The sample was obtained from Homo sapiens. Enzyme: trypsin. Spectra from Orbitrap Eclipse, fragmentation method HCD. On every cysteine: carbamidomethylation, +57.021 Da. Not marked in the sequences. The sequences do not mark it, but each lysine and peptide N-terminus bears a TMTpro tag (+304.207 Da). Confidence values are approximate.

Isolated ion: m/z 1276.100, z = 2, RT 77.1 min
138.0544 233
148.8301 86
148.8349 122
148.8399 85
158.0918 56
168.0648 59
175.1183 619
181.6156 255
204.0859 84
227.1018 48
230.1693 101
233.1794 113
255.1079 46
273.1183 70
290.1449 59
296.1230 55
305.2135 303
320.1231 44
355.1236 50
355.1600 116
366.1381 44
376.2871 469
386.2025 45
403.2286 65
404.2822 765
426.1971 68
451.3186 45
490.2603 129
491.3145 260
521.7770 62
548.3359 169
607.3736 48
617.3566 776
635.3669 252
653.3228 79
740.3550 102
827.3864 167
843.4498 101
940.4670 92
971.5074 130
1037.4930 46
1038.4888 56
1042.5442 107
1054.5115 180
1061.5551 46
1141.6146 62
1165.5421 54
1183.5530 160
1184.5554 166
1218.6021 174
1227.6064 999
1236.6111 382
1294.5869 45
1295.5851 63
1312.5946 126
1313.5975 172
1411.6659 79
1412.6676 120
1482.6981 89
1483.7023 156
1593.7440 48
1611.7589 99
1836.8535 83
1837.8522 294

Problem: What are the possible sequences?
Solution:
- VSGS(ph)PEQAVEENLSSYSLDR: 99%

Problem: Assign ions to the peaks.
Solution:
y1 +R 175.12
y2 +D 290.14
y3 +L 403.23
y4 +S 490.26
y5 +Y 653.32
y6 +S 740.36
y7 +S 827.39
y8 +L 940.47
y9 +N 1054.51
y10 +E 1183.55
y11 +E 1312.59
y12 +V 1411.67
y13 +A 1482.70
y16 +PEQ 1836.85
b1 +V 404.28
b2 +S 491.31
b3 +G 548.34
y1-NH3 158.09
y2-NH3 273.12
y3-NH3 386.20
y9-NH3 1037.49
y10-H2O 1165.54
y11-H2O 1294.59
y14-NH3 1593.74
b4-H3PO4 617.36
b6-H3PO4 843.45
b7-H3PO4 971.51
b8-H3PO4 1042.54
b9-H3PO4 1141.61
a1 376.29
internal PE 227.10
internal PEQ 355.16
internal PEQA 426.20
intact tag 305.21
y9-NH3 isotope 1038.49
y10 isotope 1184.56
y11-H2O isotope 1295.59
y11 isotope 1313.60
y12 isotope 1412.67
y13 isotope 1483.70

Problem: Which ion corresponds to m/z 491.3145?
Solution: m/z 491.3145 is due to b2, that is, the first 2 residues (VS), charge 1+.